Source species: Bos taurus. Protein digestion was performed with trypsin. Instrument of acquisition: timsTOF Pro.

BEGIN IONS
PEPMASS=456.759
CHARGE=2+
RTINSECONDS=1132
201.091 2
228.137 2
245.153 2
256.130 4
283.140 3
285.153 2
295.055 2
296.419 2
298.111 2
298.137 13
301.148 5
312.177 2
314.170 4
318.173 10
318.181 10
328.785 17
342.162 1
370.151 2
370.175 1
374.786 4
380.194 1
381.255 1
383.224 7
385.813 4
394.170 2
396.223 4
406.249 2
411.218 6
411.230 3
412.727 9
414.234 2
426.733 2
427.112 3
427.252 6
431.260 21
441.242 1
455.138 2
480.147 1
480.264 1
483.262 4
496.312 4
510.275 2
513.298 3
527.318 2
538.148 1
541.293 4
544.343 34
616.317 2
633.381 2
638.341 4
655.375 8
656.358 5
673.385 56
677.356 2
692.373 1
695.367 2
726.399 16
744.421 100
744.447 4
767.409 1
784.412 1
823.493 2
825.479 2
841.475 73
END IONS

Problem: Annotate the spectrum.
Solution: 285.153: LNG internal, 298.137: PAE internal, 301.148: y3-NH3, 314.170: AEI internal, 318.173: y3, 412.727: y8-NH3(2+), 414.234: y4-NH3, 427.252: AEIL internal, 431.260: y4, 527.318: y5-NH3, 544.343: y5, 655.375: y6-H2O, 656.358: y6-NH3, 673.385: y6, 744.421: y7, 841.475: y8

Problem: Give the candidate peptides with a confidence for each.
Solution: APAEILNGK - very high